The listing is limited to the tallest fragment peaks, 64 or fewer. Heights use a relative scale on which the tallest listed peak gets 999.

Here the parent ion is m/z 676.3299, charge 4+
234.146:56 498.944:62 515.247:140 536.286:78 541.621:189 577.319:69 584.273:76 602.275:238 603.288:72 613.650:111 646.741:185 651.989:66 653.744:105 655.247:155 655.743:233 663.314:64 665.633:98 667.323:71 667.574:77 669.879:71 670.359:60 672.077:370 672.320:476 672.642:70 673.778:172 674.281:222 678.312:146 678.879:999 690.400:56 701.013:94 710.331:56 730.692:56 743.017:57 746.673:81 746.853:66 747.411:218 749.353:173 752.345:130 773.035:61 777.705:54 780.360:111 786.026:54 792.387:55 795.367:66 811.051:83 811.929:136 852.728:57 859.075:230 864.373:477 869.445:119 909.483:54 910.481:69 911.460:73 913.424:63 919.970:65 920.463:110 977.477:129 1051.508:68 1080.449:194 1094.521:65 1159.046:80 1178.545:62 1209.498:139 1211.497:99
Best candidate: KGAEESFDTDEHPRPQSTIETLSK - confident, 99%
PTMs: none; Elemental formula: C114H180N32O44; Calculated mass: 2701.2831 Da; Error: +2.7 ppm; Share of listed intensity explained: 61%; Backbone bonds with an ion: 15 of 23; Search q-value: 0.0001; Observed mass: 2701.290 Da; Order taken from the database: K1-E4, P13-T18
Identified fragments: y2+ at 234.146, b5+ at 515.247, y14+++ at 541.621, y5+ at 577.319, b6-H2O+ at 584.273, b6+ at 602.275, y16+++ at 613.650, y17+++ at 651.989, y12-H2O++ at 669.879, y12-NH3++ at 670.359, p-NH3++++ at 672.077, b12++ at 673.778, b12++ M+1 at 674.281, y12++ at 678.879, y6+ at 690.400, y18+++ at 701.013, y13++ at 747.411, b7+ at 749.353, b20+++ at 752.345, y20+++ at 773.035, b21+++ at 786.026, y14++ at 811.929, b23+++ at 852.728, b8+ at 864.373, y15++ at 869.445, y16-NH3++ at 911.460, y16++ at 919.970, y17++ at 977.477, b10+ at 1080.449, y19++ at 1094.521, y20++ at 1159.046, b21++ at 1178.545, b11+ at 1209.498

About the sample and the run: In terms of species, the sample is from Adineta vaga. Conditions of this sample: material: whole animal soluble protein extract. Peptides were generated by digestion with trypsin. Mass spectrometer: timsTOF Pro.